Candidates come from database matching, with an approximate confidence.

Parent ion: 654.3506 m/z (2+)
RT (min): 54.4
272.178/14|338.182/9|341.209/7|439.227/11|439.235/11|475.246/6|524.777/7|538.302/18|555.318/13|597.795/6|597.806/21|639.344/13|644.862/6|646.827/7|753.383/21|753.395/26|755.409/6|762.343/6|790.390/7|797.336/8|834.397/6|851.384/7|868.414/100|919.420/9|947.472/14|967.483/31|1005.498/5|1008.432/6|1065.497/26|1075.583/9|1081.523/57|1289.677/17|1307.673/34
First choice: LLNVDNTVTYR, probability 99%
PTMs: none
Formula: C57H94N16O19
Calculated mass: 1306.6881 Da
Precursor mass error: -1.1 ppm
Backbone bonds with an ion: 9 of 10
Peak annotations:
mz,ion
338.182,y2
439.227,y3
475.246,y8-H2O++
538.302,y4
555.318,b5
597.806,y10++
639.344,y5
753.383,b7-NH3
753.395,y6
851.384,y7-NH3
868.414,y7
967.483,y8
1081.523,y9

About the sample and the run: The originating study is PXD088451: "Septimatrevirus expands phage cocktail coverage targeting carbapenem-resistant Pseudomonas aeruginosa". Cleavage enzyme: trypsin. MS/MS acquired on timsTOF HT.